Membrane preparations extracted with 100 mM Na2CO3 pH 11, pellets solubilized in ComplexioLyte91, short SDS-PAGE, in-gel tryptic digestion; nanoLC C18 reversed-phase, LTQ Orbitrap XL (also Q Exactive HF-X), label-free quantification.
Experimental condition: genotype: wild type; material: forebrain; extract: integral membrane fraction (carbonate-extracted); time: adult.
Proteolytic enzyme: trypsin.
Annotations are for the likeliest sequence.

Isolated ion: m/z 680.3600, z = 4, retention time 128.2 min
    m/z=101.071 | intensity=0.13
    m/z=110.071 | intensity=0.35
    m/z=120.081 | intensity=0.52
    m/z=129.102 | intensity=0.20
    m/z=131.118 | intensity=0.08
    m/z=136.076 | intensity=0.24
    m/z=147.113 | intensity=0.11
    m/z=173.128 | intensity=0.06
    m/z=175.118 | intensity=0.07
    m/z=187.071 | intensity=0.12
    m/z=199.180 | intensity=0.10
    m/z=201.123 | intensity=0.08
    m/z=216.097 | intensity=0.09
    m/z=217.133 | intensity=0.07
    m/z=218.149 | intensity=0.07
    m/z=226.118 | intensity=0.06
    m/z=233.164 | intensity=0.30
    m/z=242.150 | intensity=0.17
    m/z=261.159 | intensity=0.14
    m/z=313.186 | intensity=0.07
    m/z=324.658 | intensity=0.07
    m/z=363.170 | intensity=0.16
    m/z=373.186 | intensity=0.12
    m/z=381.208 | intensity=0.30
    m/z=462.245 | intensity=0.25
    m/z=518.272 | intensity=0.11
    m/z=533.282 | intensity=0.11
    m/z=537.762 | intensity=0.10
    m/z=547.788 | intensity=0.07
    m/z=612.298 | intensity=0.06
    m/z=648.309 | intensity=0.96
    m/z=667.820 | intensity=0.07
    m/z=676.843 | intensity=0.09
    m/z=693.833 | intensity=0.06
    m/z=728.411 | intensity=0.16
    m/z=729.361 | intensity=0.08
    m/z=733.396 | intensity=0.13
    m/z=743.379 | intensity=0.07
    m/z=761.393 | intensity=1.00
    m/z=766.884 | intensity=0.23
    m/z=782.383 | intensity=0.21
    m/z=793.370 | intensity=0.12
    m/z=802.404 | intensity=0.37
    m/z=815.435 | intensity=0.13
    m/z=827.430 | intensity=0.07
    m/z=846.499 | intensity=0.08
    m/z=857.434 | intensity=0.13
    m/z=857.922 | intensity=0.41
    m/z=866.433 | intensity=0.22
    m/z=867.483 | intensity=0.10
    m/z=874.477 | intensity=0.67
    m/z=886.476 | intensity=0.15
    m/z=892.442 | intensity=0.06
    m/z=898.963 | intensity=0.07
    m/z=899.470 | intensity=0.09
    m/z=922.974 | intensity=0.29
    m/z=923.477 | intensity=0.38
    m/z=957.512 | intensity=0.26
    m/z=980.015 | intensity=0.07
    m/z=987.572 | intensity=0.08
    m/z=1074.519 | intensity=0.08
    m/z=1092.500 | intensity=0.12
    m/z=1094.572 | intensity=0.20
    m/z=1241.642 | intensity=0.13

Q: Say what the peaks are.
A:
101.07: imm. Q
110.07: imm. H
120.08: imm. F
129.10: y_1-H2O
136.08: imm. Y
147.11: y_1
187.07: int(AD)
201.12: y_2-NH3
218.15: y_2
226.12: int(GPA)
242.15: int(LQ)
313.19: int(LQA)
324.66: b_7++
381.21: y_3
462.25: b_5
518.27: y_4
533.28: b_6
547.79: y_10++
648.31: b_7
676.84: y_12-NH3++
728.41: y_6
733.40: a_8
743.38: b_8-H2O
761.39: b_8
766.88: y_13++
802.40: y_14++
815.44: y_7
857.43: y_15-H2O++
857.92: y_15-NH3++
866.43: y_15++
874.48: b_9
886.48: y_8
922.97: y_16++
923.48: y_16++ isotope
957.51: y_9
1094.57: y_10
1241.64: y_11

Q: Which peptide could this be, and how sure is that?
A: HGPAVADLLLQAYQFHAASPLHYAK
Assignment confidence: 0.99
Alternative assignments: none

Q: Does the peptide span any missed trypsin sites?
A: There are none.

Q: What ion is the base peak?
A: The peak at m/z 761.393 is assigned to b_8, which represents the first 8 residues (HGPAVADL), charge 1+.

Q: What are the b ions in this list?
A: b5, b6, b7, b8 and b9.

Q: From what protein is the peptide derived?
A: BTB/POZ domain-containing protein 17 (Btbd17, Q9DB72), residues 278 to 302.